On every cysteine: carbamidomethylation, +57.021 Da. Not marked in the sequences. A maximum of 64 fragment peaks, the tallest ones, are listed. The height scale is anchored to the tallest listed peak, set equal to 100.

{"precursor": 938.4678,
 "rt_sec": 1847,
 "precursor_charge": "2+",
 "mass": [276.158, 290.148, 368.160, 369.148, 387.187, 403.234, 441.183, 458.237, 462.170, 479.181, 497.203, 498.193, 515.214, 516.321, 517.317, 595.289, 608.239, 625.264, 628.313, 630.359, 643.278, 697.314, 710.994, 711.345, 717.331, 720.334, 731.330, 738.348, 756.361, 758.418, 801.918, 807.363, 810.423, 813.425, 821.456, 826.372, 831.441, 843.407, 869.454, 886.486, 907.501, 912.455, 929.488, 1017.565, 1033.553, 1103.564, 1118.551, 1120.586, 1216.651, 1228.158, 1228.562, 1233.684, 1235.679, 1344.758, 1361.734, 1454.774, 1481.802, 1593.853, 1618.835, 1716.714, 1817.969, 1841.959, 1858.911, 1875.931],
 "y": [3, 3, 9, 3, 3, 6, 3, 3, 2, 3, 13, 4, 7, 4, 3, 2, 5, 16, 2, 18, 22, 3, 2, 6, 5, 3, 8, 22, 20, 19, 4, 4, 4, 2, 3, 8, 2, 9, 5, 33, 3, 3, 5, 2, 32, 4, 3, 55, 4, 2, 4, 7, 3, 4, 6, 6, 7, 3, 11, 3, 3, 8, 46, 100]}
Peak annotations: y2 at 290.148; y3 at 403.234; y4 at 516.321; y5 at 630.359; y6 at 758.418; y7 at 886.486; y8 at 1033.553; y9 at 1120.586; y10 at 1233.684; y11 at 1361.734; y13 at 1618.835; b4 at 515.214; b5 at 643.278; b6 at 756.361; y7-NH3 at 869.454; y9-NH3 at 1103.564; y10-NH3 at 1216.651; b3-H2O at 368.160; b3-NH3 at 369.148; b4-H2O at 497.203; b4-NH3 at 498.193; b5-H2O at 625.264; b6-H2O at 738.348; b7-NH3 at 826.372; b10-H2O at 1228.562; prec at 1875.931
Peptide candidates: {"EQQEQLSFQQNLIDR": "99%"}
Modifications: none
Chemical formula: C79H126N24O29
Calculated mass: 1874.9123 Da
Mass error: +4.7 ppm
Intensity explained: 70%
Bonds covered: 11 of 14
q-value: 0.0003
Species: Mus musculus
Measured neutral mass: 1874.921 Da
Order not fixed by the main ion series: E1-Q2, Q3-E4, D14-R15

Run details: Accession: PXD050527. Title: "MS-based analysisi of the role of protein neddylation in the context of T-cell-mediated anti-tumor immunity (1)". Source species: Mus musculus. Sample details: extract: SDS-PAGE lane, in-gel tryptic digest. Cleaved with trypsin. Data acquired on timsTOF Pro.